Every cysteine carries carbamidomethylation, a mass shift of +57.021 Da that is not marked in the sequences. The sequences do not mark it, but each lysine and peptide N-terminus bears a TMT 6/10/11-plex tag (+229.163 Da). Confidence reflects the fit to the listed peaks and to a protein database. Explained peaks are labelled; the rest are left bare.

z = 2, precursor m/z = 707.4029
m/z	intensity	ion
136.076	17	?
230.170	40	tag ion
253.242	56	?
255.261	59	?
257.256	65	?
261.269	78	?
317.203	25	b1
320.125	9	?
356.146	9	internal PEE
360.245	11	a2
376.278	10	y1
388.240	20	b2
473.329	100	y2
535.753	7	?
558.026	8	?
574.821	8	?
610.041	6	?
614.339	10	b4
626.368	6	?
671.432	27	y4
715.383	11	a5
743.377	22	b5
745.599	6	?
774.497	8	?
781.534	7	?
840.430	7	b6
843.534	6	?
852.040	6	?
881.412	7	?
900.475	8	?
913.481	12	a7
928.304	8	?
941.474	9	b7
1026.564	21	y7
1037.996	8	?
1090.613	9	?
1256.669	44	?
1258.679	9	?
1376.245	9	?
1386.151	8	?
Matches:
1. SAPEEPTPK, very high
PTMs: only the fixed ones
Theoretical neutral mass: 1412.7917 Da
Error: -0.3 ppm
Explained intensity: 42%
Bonds covered: 7 of 8
Organism: Mytilus galloprovincialis
Precursor neutral mass: 1412.791 Da
Residues the ladder does not order: P3-E4

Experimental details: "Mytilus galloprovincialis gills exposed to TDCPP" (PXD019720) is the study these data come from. Organism: Mytilus galloprovincialis. Sample details: run type: fraction series; material: gills; mixed conditions: control, solvent control (acetone) and TDCPP 10 µg/L at 7 and 28 days; extract: high pH reversed-phase peptide fraction; fraction: fraction 2. Proteolysis: trypsin. Note that the instrument was LTQ Orbitrap Elite.